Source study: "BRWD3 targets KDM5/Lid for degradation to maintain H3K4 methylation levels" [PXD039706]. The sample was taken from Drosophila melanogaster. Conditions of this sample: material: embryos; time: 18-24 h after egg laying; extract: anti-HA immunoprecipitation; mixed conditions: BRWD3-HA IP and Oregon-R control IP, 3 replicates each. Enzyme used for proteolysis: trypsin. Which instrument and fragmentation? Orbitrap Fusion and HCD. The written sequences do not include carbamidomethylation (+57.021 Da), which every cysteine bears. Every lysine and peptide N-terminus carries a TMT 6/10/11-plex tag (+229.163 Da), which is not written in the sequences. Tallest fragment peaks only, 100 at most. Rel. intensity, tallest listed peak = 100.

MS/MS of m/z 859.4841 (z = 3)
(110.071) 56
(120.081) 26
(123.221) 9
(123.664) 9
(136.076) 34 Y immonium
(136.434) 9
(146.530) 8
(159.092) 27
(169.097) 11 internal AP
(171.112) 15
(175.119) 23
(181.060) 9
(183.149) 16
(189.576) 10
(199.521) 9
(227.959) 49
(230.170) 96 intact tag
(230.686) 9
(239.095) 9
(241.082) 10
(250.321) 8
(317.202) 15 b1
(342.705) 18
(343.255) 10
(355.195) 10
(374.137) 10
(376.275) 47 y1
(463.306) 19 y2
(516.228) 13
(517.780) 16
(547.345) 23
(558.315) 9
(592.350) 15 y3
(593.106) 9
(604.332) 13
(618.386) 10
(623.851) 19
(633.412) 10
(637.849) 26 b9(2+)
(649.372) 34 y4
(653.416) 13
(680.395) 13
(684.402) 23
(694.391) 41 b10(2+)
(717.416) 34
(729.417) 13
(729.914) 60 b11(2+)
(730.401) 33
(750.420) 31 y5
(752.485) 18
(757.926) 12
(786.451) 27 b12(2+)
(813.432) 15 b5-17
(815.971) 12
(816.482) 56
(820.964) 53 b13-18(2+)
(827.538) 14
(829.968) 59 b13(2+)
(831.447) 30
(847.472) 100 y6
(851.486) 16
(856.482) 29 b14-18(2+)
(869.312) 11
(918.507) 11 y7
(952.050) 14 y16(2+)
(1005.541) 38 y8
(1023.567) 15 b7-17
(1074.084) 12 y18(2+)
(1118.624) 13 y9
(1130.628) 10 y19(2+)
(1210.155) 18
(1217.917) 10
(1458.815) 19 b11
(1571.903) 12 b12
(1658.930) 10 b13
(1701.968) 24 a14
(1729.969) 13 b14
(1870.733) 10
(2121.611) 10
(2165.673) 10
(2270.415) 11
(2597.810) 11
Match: SLEDRPIYALALSAPTGESK - very strong, 99%
Monoisotopic mass: 2575.4263 Da
Matched intensity: 51%
Cleavages seen: 14 of 19
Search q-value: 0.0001
Stretches of unproven order: E3-D4, R5-A9